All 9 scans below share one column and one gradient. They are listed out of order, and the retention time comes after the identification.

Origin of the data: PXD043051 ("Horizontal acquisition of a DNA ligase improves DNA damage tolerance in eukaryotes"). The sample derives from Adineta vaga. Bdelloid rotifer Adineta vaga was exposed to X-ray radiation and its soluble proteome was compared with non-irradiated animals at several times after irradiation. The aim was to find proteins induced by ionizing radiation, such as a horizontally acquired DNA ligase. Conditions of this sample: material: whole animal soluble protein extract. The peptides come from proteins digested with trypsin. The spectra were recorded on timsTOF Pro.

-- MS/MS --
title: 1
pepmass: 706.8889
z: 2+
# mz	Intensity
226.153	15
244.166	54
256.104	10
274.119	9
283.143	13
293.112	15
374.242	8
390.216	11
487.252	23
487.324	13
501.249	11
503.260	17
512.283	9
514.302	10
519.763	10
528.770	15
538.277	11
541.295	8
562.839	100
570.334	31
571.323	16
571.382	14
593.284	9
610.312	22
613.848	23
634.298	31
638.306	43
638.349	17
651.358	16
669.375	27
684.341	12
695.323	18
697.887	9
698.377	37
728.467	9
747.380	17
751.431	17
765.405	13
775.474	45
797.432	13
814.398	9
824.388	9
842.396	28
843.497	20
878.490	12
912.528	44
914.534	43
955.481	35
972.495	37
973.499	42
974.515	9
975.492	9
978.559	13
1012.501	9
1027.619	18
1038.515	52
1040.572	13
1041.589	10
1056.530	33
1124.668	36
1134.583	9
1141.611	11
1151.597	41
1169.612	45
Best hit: WSVQHGFITIPK
Match confidence: 99%
Annotated peaks: 244.17 y2 | 274.12 b2 | 501.25 b4 | 512.28 y9-NH3++ | 519.76 b9-H2O++ | 528.77 b9++ | 570.33 y10++ | 571.38 y5 | 610.31 a5 | 613.85 y11++ | 638.31 b5 | 695.32 b6 | 697.89 prec-H2O++ | 698.38 prec-NH3++ | 775.47 y7 | 814.40 a7 | 824.39 b7-H2O | 842.40 b7 | 912.53 y8 | 955.48 b8 | 1038.52 b9-H2O | 1056.53 b9 | 1141.61 a10 | 1151.60 b10-H2O | 1169.61 b10
RT: 53.1 min

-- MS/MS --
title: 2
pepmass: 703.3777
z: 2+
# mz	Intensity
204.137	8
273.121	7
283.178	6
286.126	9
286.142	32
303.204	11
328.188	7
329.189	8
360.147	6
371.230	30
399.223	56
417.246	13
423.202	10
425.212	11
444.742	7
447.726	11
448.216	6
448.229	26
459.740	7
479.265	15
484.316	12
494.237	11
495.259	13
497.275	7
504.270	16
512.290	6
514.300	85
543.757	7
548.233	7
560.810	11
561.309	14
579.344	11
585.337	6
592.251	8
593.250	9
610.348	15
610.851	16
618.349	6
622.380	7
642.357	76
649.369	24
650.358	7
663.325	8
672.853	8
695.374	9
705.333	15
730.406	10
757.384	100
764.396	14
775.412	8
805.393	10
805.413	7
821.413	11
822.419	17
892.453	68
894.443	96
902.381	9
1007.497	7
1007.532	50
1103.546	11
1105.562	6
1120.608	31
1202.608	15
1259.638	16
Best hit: ADVILHDGAPNVGK
Match confidence: 99%
Annotated peaks: 204.14 y2 | 286.14 b3 | 303.20 y3 | 328.19 int(DVI) | 371.23 a4 | 399.22 b4 | 417.25 y4 | 423.20 int(LHDG) | 447.73 y9++ | 479.27 int(ILHD) | 495.26 b10++ | 497.28 y5-NH3 | 504.27 y10++ | 514.30 y5 | 543.76 b11-NH3++ | 560.81 y11++ | 561.31 y11++ M+1 | 585.34 y6 | 610.35 y12++ | 610.85 y12++ M+1 | 642.36 y7 | 649.37 b6 | 757.38 y8 | 764.40 b7 | 821.41 b8 | 892.45 b9 | 894.44 y9 | 1007.53 y10 | 1103.55 b11 | 1120.61 y11 | 1202.61 b12 | 1259.64 b13
RT: 31.3 min

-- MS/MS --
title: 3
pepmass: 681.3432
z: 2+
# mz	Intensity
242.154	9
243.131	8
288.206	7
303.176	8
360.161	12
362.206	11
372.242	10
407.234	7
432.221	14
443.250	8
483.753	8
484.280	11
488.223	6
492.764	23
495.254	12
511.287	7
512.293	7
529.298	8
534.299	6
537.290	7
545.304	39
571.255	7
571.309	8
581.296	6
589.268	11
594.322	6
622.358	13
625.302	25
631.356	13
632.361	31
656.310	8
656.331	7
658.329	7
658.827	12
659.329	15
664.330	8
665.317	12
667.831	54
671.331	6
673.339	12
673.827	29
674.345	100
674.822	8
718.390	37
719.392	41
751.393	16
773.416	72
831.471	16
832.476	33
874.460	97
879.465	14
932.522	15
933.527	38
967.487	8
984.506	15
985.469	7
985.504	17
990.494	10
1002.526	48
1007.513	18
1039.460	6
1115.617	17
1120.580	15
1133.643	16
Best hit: DMLQTVEIEQR
Match confidence: 99%
Annotated peaks: 303.18 y2 | 360.16 b3 | 432.22 y3 | 443.25 int(TVEI) | 488.22 b4 | 492.76 y8-H2O++ | 545.30 y4 | 571.26 b5-H2O | 589.27 b5 | 656.33 y5-H2O | 674.35 y5 | 773.42 y6 | 874.46 y7 | 984.51 y8-H2O | 985.50 y8-NH3 | 1002.53 y8 | 1115.62 y9
RT: 53.6 min

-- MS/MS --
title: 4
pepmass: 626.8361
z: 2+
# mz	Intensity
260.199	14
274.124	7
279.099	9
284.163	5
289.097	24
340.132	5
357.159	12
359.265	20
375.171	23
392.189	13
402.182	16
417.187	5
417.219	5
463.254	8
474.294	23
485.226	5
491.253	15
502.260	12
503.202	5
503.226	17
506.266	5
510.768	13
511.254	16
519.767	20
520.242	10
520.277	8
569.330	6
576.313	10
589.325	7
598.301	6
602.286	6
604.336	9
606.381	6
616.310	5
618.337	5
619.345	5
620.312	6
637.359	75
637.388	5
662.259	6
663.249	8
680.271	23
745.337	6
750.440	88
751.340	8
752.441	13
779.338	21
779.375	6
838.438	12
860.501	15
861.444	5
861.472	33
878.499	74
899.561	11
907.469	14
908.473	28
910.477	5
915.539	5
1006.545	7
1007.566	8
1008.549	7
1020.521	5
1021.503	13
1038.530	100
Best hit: TLC(cam)QLYDVLK
Match confidence: 99%
Annotated peaks: 260.20 y2 | 274.12 int(LC(cam)) | 279.10 int(YD) | 289.10 int(C(cam)Q) | 357.16 b3-H2O | 359.27 y3 | 375.17 b3 | 402.18 int(LC(cam)Q) | 474.29 y4 | 485.23 b4-H2O | 491.25 int(LYDV) | 503.23 b4 | 510.77 y8-H2O++ | 511.25 y8-NH3++ | 519.77 y8++ | 520.24 int(QLYD) | 576.31 y9++ | 598.30 b5-H2O | 616.31 b5 | 619.35 y5-H2O | 637.36 y5 | 750.44 y6 | 779.38 b6 | 860.50 y7-H2O | 861.47 y7-NH3 | 878.50 y7 | 1020.52 y8-H2O | 1021.50 y8-NH3 | 1038.53 y8
RT: 63.7 min

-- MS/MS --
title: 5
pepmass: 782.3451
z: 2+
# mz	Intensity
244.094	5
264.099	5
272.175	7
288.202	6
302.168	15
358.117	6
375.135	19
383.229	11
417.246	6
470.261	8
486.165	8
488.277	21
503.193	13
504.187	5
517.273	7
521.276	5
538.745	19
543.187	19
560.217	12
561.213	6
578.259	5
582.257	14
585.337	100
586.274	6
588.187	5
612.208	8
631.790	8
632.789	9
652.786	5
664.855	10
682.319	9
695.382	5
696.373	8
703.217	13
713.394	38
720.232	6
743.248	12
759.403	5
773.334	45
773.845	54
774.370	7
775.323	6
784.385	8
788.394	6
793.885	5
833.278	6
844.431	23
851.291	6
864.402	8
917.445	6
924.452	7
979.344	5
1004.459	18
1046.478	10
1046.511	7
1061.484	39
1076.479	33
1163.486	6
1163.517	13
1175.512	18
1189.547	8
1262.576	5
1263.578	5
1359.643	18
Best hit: QDMQGC(cam)MQPAEIR
Match confidence: 99%
Annotated peaks: 244.09 b2 | 288.20 y2 | 375.14 b3 | 417.25 y3 | 486.17 b4-NH3 | 488.28 y4 | 503.19 b4 | 543.19 b5-NH3 | 560.22 b5 | 585.34 y5 | 586.27 y10-H2O++ | 695.38 y6-H2O | 696.37 y6-NH3 | 703.22 b6-NH3 | 713.39 y6 | 720.23 b6 | 773.33 prec-H2O++ | 833.28 b7-H2O | 844.43 y7 | 851.29 b7 | 979.34 b8 | 1004.46 y8 | 1061.48 y9 | 1189.55 y10
RT: 34.6 min

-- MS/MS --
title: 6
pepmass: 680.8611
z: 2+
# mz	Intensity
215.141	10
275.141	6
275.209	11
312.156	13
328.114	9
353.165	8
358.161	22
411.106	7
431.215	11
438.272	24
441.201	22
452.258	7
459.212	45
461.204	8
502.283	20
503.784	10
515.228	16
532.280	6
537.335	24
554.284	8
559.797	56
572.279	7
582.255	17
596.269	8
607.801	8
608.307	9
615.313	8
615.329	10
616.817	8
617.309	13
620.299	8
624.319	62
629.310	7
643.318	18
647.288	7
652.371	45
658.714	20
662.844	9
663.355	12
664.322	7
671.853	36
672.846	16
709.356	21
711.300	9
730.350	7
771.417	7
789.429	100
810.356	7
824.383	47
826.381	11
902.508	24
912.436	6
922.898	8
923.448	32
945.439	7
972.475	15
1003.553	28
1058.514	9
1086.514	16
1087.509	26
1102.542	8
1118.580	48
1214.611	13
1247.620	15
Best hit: IEDTVHEVYKK
Match confidence: 99%
Annotated peaks: 215.14 a2 | 275.21 y2 | 358.16 b3 | 431.22 a4 | 438.27 y3 | 441.20 b4-H2O | 459.21 b4 | 502.28 y8++ | 537.34 y4 | 559.80 y9++ | 607.80 b10++ | 608.31 b10++ M+1 | 615.31 y10-H2O++ | 624.32 y10++ | 671.85 prec-H2O++ | 824.38 b7 | 902.51 y7 | 923.45 b8 | 1003.55 y8 | 1058.51 a9 | 1086.51 b9 | 1118.58 y9 | 1214.61 b10 | 1247.62 y10
RT: 19.4 min

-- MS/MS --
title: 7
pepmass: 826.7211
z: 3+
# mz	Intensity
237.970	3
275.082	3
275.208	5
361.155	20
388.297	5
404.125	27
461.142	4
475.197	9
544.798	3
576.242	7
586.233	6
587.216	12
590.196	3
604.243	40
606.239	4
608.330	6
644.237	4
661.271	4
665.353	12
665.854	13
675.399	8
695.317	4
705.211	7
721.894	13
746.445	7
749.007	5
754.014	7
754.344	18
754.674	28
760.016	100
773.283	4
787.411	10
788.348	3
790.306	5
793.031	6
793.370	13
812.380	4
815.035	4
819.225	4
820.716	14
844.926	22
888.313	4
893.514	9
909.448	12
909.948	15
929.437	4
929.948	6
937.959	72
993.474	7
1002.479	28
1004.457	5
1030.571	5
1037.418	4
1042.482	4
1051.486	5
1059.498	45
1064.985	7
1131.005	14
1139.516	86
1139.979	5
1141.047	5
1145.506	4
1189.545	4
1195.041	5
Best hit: TVC(cam)NEGEDMINQGHFASAEIKK
Match confidence: 99%
Annotated peaks: 275.08 int(C(cam)N) | 275.21 y2 | 361.16 b3 | 388.30 y3 | 404.13 int(C(cam)NE) | 475.20 b4 | 586.23 b5-H2O | 587.22 b5-NH3 | 604.24 b5 | 608.33 y11++ | 644.24 b6-NH3 | 661.27 b6 | 665.35 y12++ | 665.85 y12++ M+1 | 675.40 y6 | 721.89 y13++ | 746.45 y7 | 760.02 y20+++ | 773.28 b7-NH3 | 787.41 y14++ | 790.31 b7 | 820.72 prec-H2O+++ | 844.93 y15++ | 888.31 b8-NH3 | 893.51 y8 | 909.45 y16++ | 909.95 y16++ M+1 | 929.44 y17-NH3++ | 937.96 y17++ | 993.47 y18-H2O++ | 1002.48 y18++ | 1030.57 y9 | 1037.42 b19-NH3++ | 1059.50 y19++ | 1131.01 y20-NH3++ | 1139.52 y20++
RT: 40.8 min

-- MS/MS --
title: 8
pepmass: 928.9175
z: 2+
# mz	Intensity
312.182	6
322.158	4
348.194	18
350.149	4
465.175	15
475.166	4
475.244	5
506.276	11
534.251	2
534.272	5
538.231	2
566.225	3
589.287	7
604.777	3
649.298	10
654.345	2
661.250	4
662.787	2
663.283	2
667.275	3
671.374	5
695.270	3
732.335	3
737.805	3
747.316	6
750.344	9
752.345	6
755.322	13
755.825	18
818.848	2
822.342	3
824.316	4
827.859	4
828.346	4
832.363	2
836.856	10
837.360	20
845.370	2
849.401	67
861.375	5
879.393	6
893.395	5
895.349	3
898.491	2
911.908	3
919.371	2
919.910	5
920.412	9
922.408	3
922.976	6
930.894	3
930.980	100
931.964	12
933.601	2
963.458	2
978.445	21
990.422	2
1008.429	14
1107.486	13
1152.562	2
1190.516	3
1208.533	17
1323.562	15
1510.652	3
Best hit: ALYWDTEEPYNYHR
Match confidence: 99%
Annotated peaks: 312.18 y2 | 322.16 int(YW-CO) | 348.19 b3 | 350.15 int(YW) | 465.18 int(YWD) | 475.17 int(DTEE) | 475.24 y3 | 506.28 a4 | 534.27 b4 | 538.23 int(PYNY) | 566.23 int(YWDT) | 589.29 y4 | 604.78 y9++ | 649.30 b5 | 732.34 b6-H2O | 750.34 b6 | 752.35 y5 | 755.32 y11++ | 755.83 y11++ M+1 | 827.86 y12-H2O++ | 828.35 y12-NH3++ | 832.36 y6-NH3 | 836.86 y12++ | 849.40 y6 | 861.38 b7-H2O | 879.39 b7 | 893.40 y13++ | 919.91 prec-H2O++ | 920.41 prec-NH3++ | 978.45 y7 | 990.42 b8-H2O | 1008.43 b8 | 1107.49 y8 | 1190.52 y9-H2O | 1208.53 y9 | 1323.56 y10
RT: 49.6 min

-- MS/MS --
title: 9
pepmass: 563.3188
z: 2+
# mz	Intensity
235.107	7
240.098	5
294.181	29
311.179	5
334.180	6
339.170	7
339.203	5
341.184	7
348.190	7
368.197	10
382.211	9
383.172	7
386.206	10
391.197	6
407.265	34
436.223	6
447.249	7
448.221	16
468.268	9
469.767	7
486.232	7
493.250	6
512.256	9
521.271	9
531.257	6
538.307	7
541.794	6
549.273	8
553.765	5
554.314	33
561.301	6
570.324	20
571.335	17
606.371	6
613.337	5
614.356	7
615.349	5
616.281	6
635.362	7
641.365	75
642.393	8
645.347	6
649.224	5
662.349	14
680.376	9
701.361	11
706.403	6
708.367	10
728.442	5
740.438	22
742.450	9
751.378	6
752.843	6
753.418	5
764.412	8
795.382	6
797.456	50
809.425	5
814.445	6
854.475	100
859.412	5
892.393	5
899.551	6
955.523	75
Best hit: GLTGGVAYLFK
Match confidence: 99%
Annotated peaks: 235.11 int(AY) | 294.18 y2 | 348.19 int(AYL) | 368.20 b5-H2O | 386.21 b5 | 391.20 int(GVAY) | 407.27 y3 | 554.31 prec-H2O++ | 570.32 y4 | 641.37 y5 | 701.36 b8-H2O | 740.44 y6 | 797.46 y7 | 814.45 b9-H2O | 854.48 y8 | 955.52 y9
RT: 62.4 min